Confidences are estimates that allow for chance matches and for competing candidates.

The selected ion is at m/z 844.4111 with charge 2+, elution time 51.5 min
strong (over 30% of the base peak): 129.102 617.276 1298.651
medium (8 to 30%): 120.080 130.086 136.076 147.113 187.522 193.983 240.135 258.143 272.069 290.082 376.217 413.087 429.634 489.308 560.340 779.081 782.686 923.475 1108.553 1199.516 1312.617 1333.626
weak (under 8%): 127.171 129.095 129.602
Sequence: KSDFDTAYAEALTQK (confidence 90%)
Explained intensity: 47%; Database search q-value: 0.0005
Ion assignments: 129.102 = y1-H2O; 560.340 = y5; 1199.516 = b11; 1312.617 = b12; 136.076 = Imm-Y; 376.217 = y3; 923.475 = y8; 130.086 = y1-NH3; 147.113 = y1; 489.308 = y4; 258.143 = y2-NH3; 120.080 = Imm-F

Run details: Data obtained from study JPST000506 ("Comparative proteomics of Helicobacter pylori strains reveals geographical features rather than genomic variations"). Sample conditions: organism: Helicobacter pylori. Digestion was done with trypsin.